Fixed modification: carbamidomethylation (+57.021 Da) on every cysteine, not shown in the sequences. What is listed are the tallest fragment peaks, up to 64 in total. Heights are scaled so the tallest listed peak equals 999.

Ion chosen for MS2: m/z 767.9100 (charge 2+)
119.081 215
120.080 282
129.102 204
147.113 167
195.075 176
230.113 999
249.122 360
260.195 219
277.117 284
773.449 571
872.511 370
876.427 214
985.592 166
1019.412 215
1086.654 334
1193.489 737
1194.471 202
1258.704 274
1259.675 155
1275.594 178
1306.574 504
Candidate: FEGDTLVNR[Deamidated]IELK (50%); else FEGDTLVN[Deamidated]RIELK (40%)
The peaks do not settle the modification site.
From protein: Green fluorescent protein (GFP, P42212) | Organism: Aequorea victoria | Precursor neutral mass: 1533.805 Da
Labelled peaks for the leading candidate: [(147.113, "y(1)"), (260.195, "y(2)"), (773.449, "y(6)"), (872.511, "y(7)"), (985.592, "y(8)"), (1086.654, "y(9)"), (1258.704, "y(11)"), (277.117, "b(2)"), (876.427, "b(8)"), (129.102, "y(1)-H2O"), (249.122, "a(2)"), (120.080, "Imm-F")]

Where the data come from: In terms of species, the sample is from Homo sapiens. Recorded for this sample: strain: MiaPaCa-2; material: cell lysate immunoprecipitate; treatment: control (complete DMEM); time: 24 h; extract: anti-GFP immunoprecipitation (GFP-Trap). Protein digestion was performed with trypsin. Data were collected with HCD fragmentation on Q Exactive Plus.